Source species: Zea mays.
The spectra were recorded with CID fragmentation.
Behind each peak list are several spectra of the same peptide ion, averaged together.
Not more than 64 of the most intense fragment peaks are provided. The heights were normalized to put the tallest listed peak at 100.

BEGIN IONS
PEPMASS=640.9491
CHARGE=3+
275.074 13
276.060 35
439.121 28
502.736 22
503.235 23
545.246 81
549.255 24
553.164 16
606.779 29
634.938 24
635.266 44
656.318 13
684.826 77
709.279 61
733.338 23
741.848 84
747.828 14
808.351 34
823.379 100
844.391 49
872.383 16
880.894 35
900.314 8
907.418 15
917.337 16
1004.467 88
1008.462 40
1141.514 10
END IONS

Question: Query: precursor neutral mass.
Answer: It comes to 1919.825 Da, via (m/z − 1.00728) × 3.

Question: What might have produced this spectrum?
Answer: C[Carbamidomethyl]DYNGVAHPVVC[Carbamidomethyl]TESGR
Confidence: 99%

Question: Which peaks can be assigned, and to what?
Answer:
b2 276.060
b3 439.121
y9++ 502.736
y9++ M+1 503.235
y5 549.255
b4 553.164
parent-H2O+++ 634.938
parent-NH3+++ 635.266
y12++ 656.318
y13++ 684.826
y6 709.279
y14-NH3++ 733.338
y14++ 741.848
y7 808.351
y15++ 823.379
y16-NH3++ 872.383
y16++ 880.894
b8-NH3 900.314
y8 907.418
b8 917.337
y9 1004.467
y10 1141.514

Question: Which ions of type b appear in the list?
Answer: b2, b3, b4 and b8.

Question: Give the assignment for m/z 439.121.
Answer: Peak m/z 439.121 -> b3: the first 3 residues (CDY), charge 1+.